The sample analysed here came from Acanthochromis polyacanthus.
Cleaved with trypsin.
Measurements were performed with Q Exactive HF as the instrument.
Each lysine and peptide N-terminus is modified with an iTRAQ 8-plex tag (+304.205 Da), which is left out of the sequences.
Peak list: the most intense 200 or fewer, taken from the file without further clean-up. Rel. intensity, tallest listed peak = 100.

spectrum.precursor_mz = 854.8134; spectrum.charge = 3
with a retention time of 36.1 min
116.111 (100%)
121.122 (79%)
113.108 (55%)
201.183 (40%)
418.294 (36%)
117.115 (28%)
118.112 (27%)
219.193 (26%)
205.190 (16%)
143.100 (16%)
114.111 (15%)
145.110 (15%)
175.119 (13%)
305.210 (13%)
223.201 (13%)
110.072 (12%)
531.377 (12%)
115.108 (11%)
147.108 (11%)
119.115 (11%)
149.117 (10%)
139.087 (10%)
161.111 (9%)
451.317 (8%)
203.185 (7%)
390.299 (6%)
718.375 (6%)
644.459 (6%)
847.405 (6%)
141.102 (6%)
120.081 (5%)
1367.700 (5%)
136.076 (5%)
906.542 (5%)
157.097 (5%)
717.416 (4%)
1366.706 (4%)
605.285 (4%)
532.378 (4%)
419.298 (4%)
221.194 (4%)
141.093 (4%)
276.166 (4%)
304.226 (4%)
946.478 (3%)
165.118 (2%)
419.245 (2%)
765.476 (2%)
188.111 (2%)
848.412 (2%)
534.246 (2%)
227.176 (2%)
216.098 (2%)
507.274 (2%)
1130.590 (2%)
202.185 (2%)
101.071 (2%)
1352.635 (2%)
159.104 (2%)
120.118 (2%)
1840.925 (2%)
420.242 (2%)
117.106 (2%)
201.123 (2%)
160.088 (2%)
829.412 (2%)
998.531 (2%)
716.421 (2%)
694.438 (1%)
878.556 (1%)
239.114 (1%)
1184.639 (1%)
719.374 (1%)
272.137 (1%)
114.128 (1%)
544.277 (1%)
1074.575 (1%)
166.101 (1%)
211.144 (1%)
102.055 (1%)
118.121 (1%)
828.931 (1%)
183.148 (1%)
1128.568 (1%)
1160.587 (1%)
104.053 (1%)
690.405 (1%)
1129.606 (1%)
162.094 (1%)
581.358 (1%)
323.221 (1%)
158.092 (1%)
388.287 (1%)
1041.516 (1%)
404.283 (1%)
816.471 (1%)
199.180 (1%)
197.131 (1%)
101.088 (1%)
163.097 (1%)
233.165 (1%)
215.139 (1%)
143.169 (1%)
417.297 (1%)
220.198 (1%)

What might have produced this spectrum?
LLLFDYDKVELANMNR
ID confidence: very high, 99%

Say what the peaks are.
* 116.11 = reporter
* 121.12 = reporter
* 113.11 = reporter
* 418.29 = b(1)
* 117.12 = reporter
* 118.11 = reporter
* 114.11 = reporter
* 175.12 = y(1)
* 305.21 = whole tag
* 531.38 = b(2)
* 115.11 = reporter
* 119.12 = reporter
* 390.30 = a(1)
* 718.38 = y(6)
* 644.46 = b(3)
* 847.41 = y(7)
* 136.08 = imm. Y
* 906.54 = b(5)
* 605.29 = y(5)
* 532.38 = b(2) 13C
* 419.30 = b(1) 13C
* 946.48 = y(8)
* 848.41 = y(7) 13C
* 534.25 = y(4)
* 120.12 = reporter
* 117.11 = reporter
* 829.41 = y(7)-18
* 878.56 = a(5)
* 1184.64 = b(7)
* 719.37 = y(6) 13C
* 272.14 = y(2)-17
* 102.06 = imm. E
* 118.12 = reporter
* 828.93 = y(11)^2
* 104.05 = imm. M
* 158.09 = y(1)-17

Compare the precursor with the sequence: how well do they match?
The calculated m/z comes out at 854.8118, for an error of +1.8 ppm.

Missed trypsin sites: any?
The missed-cleavage count is 1, with no cut after K8.